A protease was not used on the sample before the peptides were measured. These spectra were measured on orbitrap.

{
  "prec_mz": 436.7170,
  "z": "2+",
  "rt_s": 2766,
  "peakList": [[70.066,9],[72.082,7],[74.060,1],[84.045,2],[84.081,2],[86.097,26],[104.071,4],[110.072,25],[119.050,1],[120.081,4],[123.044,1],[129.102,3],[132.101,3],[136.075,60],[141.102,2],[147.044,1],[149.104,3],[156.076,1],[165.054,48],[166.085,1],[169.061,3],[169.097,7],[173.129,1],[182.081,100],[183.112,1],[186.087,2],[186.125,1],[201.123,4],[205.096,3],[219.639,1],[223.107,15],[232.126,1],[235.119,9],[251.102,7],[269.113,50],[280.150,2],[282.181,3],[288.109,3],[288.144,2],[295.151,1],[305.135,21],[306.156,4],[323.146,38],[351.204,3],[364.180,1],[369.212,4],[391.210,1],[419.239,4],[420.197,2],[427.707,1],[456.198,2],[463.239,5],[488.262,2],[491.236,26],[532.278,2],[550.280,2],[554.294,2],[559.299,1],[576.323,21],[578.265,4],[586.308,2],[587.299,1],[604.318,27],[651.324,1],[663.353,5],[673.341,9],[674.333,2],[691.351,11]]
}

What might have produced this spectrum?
{"GQHPALSY": 0.99}

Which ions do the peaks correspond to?
imm(P)	70.066
imm(Q-NH3)	84.045
imm(L/I)	86.097
imm(H)	110.072
imm(Y)	136.075
internal-PA-CO	141.102
b(2)-NH3	169.061
internal-PA	169.097
internal-LS-CO	173.129
y(1)	182.081
internal-LS-H2O	183.112
b(2)	186.087
internal-LS	201.123
internal-HP	235.119
y(2)-H2O	251.102
y(2)	269.113
internal-PAL	282.181
a(3)	295.151
b(3)-H2O	305.135
internal-HPA	306.156
b(3)	323.146
internal-PALS	369.212
internal-HPAL	419.239
b(4)	420.197
parent-H2O(2+)	427.707
a(5)	463.239
b(5)	491.236
y(5)-H2O	532.278
a(6)	576.323
b(6)-H2O	586.308
b(6)	604.318
a(7)	663.353
b(7)-H2O	673.341
b(7)	691.351